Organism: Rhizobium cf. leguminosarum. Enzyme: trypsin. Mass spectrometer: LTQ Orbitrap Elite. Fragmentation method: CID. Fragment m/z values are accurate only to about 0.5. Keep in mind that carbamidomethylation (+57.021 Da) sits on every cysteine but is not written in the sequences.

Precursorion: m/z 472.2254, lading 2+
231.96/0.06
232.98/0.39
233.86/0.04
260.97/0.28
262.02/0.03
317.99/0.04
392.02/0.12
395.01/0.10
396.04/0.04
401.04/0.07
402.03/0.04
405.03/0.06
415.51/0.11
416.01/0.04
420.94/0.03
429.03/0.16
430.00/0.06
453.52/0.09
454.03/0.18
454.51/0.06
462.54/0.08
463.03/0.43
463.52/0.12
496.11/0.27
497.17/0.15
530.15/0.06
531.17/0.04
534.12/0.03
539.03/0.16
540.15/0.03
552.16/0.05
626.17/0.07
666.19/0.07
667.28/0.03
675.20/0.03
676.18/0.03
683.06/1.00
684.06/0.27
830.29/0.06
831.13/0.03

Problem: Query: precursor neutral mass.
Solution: Taking the proton mass 1.00728 off the m/z and then multiplying by 2 gives 942.436 Da.

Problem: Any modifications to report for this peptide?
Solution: No, none.

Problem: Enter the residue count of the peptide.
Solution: 8 amino acid residues.

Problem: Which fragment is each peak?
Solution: 392.02: y3+ +GCR; 539.03: y4+ +F; 626.17: y5+ +S; 683.06: y6+ +G; 830.29: y7+ +F; 415.51: y7++; 260.97: b2+ +LF; 405.03: b4+ +GS; 552.16: b5+ +F; 666.19: y6-NH3+; 534.12: b5-H2O+; 232.98: a2+; 463.03: prec-H2O++; 540.15: y4+ isotope; 667.28: y6-NH3+ isotope; 684.06: y6+ isotope; 831.13: y7+ isotope

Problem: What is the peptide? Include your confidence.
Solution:
#1 LFGSFGCR | high, 99%

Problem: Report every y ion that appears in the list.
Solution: y3, y4, y5, y6 and y7.

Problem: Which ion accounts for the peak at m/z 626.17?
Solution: The ion at m/z 626.17 is y5+, corresponding to the last 5 residues (SFGCR), charge 1+.

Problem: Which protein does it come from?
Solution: Zinc-binding dehydrogenase (GUK36_04005, A0A444I7N4, Rhizobium leguminosarum), residues 285 to 292 (not unique: other genes encoding it, 17).

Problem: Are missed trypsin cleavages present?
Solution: Count: 0.